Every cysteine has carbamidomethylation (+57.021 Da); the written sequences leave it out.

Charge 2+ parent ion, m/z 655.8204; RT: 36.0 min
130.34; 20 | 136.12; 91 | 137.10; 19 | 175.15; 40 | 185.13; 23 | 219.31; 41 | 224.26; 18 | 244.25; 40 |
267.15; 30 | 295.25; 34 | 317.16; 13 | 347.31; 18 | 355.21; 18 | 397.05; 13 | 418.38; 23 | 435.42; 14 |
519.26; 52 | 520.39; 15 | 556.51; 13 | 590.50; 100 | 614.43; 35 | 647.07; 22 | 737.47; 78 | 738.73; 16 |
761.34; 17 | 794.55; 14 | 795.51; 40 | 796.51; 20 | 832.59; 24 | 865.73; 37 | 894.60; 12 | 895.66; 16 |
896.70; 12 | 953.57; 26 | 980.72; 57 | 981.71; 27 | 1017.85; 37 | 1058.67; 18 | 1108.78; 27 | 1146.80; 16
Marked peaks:
- 347.31: y3 +ATR
- 418.38: y4 +A
- 519.26: y5 +T
- 590.50: y6 +A
- 737.47: y7 +F
- 865.73: y8 +Q
- 980.72: y9 +D
- 1108.78: y10 +Q
- 185.13: b2-H2O
- 556.51: b5-H2O
- 175.15: y1 or a2
- 647.07: parent-H2O^2
- 520.39: y5 iso1
- 981.71: y9 iso1
Proposed peptides: {"TTQDQFATAATR": "confident"}
Modifications: none
Precursor error: +0.0 ppm
Intensity explained: 45%
Protein match: S-layer-like array-related protein (DR_1185, Q9RV45)
Protein's organism: Deinococcus radiodurans
Precursor neutral mass: 1309.626 Da

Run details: The digestion used trypsin. How were the ions fragmented? By HCD. MS2 resolution: low (0.5 m/z tolerance).